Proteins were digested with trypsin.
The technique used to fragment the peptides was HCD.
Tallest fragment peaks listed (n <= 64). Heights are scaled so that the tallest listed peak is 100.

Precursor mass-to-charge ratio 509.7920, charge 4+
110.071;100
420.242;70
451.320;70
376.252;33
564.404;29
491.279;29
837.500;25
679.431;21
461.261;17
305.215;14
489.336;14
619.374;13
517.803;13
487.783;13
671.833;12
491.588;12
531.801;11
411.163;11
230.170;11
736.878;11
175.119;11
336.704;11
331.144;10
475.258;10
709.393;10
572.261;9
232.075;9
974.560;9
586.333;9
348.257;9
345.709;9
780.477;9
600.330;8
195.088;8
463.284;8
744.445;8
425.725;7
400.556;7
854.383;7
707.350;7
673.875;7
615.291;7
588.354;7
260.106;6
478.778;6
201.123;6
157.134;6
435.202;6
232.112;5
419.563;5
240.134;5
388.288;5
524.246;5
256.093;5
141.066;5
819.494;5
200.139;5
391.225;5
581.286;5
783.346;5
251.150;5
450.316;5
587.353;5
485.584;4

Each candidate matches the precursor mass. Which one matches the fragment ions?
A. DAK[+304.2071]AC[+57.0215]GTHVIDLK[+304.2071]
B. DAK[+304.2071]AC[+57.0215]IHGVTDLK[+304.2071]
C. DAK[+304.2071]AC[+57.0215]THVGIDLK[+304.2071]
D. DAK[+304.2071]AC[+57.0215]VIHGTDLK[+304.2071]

It is D, DAK[+304.2071]AC[+57.0215]VIHGTDLK[+304.2071]. Matched ions (b and y): 10 for A, 12 for B, 10 for C and 19 for D.

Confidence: near certain
Fragment assignments: 451.320 y1+ | 564.404 y2+ | 679.431 y3+ | 780.477 y4+ | 837.500 y5+ | 974.560 y6+ | 487.783 y6++ | 673.875 y9++ | 709.393 y10++ | 619.374 b3+ | 345.709 b4++ | 425.725 b5++ | 475.258 b6++ | 531.801 b7++ | 600.330 b8++ | 400.556 b8+++ | 419.563 b9+++ | 736.878 b11++ | 491.588 b11+++ | 819.494 y5-H2O+ | 478.778 y6-H2O++ | 336.704 b4-H2O++ | 195.088 int(HG) | 232.075 int(AC[+57.0215]) | 232.112 int(C[+57.0215]V-CO) | 251.150 int(IH) | 260.106 int(C[+57.0215]V) | 331.144 int(AC[+57.0215]V) | 411.163 int(HGTD) | 110.071 imm. H | 305.215 intact tag